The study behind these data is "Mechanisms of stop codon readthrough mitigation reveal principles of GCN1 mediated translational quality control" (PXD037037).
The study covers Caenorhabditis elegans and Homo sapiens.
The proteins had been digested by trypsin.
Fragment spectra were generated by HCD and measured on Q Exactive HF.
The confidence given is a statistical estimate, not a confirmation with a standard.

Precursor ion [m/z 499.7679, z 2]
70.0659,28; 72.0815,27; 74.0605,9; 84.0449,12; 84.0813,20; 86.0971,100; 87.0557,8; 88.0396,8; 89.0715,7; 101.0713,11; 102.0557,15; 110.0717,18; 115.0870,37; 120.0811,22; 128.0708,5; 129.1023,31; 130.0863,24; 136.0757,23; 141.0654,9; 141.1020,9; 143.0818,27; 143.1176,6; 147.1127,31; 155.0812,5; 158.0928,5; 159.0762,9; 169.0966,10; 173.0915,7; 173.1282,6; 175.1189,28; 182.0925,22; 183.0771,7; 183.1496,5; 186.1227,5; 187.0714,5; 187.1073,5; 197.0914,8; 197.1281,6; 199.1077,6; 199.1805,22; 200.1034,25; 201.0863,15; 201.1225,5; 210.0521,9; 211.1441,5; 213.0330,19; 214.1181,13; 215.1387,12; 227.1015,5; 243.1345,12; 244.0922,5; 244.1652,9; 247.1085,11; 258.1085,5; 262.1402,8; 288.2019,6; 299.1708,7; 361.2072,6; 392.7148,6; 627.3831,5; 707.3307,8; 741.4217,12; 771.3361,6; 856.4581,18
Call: AADNEPLLR (confident, 98%)
Formula: C42H71N13O15
Calculated monoisotopic mass: 997.5193 Da
Error: +2.0 ppm
Explained intensity: 36%
Backbone bonds with an ion: 5 of 8
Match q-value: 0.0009
Species: Caenorhabditis elegans
Observed mass: 997.521 Da
Residues the ladder does not order: E5-L7
Annotation: 70.0659 imm. P, 84.0449 imm. E-H2O, 86.0971 imm. L/I, 87.0557 imm. N, 88.0396 imm. D, 102.0557 imm. E, 115.0870 a2+, 143.0818 b2+, 158.0928 y1-NH3+, 175.1189 y1+, 258.1085 b3+, 288.2019 y2+, 627.3831 y5+, 741.4217 y6+, 856.4581 y7+